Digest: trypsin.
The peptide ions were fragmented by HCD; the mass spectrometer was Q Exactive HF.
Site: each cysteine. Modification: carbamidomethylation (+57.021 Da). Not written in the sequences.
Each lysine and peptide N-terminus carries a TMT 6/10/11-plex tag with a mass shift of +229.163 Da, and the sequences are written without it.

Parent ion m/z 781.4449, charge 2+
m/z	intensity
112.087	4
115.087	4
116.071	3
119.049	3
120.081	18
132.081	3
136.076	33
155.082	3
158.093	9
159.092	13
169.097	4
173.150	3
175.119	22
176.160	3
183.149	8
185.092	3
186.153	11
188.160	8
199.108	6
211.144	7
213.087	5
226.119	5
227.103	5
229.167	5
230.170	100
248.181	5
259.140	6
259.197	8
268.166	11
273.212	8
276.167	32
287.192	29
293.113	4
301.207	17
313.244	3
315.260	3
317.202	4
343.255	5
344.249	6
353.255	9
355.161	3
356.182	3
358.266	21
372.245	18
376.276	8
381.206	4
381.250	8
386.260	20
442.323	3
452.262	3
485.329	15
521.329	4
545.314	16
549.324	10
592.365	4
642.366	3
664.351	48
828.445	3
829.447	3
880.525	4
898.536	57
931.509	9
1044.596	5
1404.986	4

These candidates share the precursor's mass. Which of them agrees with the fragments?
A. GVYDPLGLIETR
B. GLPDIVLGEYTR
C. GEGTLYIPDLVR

Pick A, GVYDPLGLIETR. Ion types: b and y; matched: 9 for A, 3 for B and 3 for C.

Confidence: high, 99%
Annotated peaks: whole tag 230.170; y8 898.536; b4 664.351; imm Y 136.076; y2 276.167; b1 287.192; y1 175.119; a2 358.266; b2 386.260; internal PLG 268.166; b3 549.324; b7 931.509; y1-NH3 158.093; internal PLGL 381.250; internal PL-CO 183.149; a1 259.197; internal PL 211.144; y2-NH3 259.140; internal DP 213.087; b8 1044.596; y8-H2O 880.525; a3 521.329; imm R-NH3 112.087; internal DP-CO 185.092